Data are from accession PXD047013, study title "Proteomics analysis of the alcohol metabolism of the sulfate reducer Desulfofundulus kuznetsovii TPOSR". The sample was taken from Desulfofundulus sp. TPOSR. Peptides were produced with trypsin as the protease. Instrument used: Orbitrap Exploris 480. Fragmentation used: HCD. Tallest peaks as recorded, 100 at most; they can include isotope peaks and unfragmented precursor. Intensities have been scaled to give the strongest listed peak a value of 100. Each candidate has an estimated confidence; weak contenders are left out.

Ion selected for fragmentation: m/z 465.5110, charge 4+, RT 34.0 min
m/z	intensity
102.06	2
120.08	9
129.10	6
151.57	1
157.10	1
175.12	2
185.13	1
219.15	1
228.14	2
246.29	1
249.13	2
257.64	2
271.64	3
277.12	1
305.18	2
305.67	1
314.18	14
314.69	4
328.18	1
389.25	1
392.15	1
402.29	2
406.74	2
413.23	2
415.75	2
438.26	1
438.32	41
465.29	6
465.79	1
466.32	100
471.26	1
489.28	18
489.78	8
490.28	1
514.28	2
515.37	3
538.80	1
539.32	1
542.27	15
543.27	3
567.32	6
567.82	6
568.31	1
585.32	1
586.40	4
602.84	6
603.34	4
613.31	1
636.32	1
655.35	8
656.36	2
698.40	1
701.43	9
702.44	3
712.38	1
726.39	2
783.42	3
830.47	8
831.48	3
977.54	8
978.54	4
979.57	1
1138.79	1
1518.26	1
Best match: AARNELAGVFEDALKVR (prob. 99%)
Modified residues: none; Chemical formula: C81H135N25O25; Calculated mass: 1858.0061 Da; Precursor mass error: +4.7 ppm; Cleavages seen: 12 of 16
Peak identities: 175.12 y(1)+; 402.29 y(3)+; 515.37 y(4)+; 586.40 y(5)+; 701.43 y(6)+; 830.47 y(7)+; 415.75 y(7)++; 977.54 y(8)+; 489.28 y(8)++; 538.80 y(9)++; 567.32 y(10)++; 602.84 y(11)++; 413.23 b(4)+; 542.27 b(5)+; 271.64 b(5)++; 655.35 b(6)+; 328.18 b(6)++; 726.39 b(7)+; 783.42 b(8)+; 406.74 y(7)-H2O++; 514.28 a(5)+; 698.40 a(7)+; 129.10 internal GV-CO; 157.10 internal GV; 185.13 internal LA; 228.14 internal AGV; 249.13 internal FE-CO; 277.12 internal FE; 392.15 internal FED; 102.06 immonium E; 120.08 immonium F; 489.78 y(8)++ M+1; 490.28 y(8)++ M+2; 543.27 b(5)+ M+1; 567.82 y(10)++ M+1; 603.34 y(11)++ M+1; 656.36 b(6)+ M+1; 702.44 y(6)+ M+1; 831.48 y(7)+ M+1; 978.54 y(8)+ M+1